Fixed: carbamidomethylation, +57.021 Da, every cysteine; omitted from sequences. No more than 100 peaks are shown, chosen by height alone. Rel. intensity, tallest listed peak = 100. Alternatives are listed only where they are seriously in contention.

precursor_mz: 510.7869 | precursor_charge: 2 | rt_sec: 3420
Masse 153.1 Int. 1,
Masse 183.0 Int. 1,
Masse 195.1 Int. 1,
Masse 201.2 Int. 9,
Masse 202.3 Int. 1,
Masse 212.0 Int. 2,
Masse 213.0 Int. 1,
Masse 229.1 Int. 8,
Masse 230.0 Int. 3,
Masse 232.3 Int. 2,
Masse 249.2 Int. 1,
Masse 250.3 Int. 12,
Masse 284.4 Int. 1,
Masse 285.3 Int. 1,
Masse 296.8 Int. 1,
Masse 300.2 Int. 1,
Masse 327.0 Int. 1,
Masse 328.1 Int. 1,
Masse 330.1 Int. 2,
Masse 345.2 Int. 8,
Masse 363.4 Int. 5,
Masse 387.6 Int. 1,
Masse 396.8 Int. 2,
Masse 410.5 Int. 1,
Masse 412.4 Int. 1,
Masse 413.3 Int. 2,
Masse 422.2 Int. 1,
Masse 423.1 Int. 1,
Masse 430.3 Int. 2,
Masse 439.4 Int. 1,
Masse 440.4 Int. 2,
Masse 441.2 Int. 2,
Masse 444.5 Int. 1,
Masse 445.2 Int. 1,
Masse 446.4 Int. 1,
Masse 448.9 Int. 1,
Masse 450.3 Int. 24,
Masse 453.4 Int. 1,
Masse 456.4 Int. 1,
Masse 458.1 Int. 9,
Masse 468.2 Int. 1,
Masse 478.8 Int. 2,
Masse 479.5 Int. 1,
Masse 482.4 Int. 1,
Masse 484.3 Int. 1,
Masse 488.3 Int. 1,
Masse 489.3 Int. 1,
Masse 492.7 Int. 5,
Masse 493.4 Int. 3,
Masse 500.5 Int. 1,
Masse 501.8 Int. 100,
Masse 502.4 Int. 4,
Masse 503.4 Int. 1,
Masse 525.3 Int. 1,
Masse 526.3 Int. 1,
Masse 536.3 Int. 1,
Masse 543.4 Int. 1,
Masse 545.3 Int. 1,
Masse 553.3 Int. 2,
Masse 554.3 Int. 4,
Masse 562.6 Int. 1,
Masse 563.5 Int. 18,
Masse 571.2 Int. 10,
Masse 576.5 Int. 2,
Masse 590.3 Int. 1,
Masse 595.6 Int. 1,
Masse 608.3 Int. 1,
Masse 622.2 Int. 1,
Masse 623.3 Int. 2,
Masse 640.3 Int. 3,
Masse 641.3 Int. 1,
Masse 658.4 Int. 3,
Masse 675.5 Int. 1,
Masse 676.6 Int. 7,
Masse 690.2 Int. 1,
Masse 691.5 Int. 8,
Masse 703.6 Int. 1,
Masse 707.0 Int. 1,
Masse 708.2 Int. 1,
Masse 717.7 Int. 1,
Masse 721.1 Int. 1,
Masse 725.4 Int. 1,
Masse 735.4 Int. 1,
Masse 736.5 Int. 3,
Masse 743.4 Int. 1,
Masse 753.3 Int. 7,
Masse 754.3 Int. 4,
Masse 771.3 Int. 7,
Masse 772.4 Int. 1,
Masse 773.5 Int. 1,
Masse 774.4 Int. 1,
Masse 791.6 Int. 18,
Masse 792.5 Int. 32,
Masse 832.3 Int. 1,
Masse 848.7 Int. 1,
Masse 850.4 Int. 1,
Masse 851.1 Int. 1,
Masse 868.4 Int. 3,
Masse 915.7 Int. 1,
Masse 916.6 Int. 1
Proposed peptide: DNDLISLPK[Label:13C(6)] 99%
Modifications: a heavy SILAC label on K9; Formula: C38[13C]6H75N11O16; Error: -0.2 ppm; Share of listed intensity explained: 62%; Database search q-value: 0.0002; Source protein: Ras suppressor protein 1 (Rsu1, Q01730); Location: 166-174; Species: Mus musculus; Observed mass: 1019.559 Da
Peak labels: {"501.8": "prec-H2O²⁺", "450.3": "y_4", "791.6": "y_7", "563.5": "y_5", "250.3": "y_2", "571.2": "b_5", "458.1": "b_4", "345.2": "b_3", "676.6": "y_6", "771.3": "b_7", "363.4": "y_3", "554.3": "b_5-NH3", "640.3": "b_6-H2O", "868.4": "b_8", "658.4": "b_6", "430.3": "a_4", "441.2": "b_4-NH3", "641.3": "b_6-H2O 13C", "772.4": "b_7 13C"}

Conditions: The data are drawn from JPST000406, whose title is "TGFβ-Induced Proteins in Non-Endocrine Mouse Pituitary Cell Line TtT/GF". The material is from Mus musculus. Conditions of this sample: strain: TtT/GF; material: cultured cells; silac mix: vehicle (light) and SB431542 TGFβ receptor I inhibitor (heavy); fraction: fraction 2. Proteins were proteolysed with trypsin. Acquisition was done on LTQ Orbitrap. Fragment tolerance: 0.5 m/z.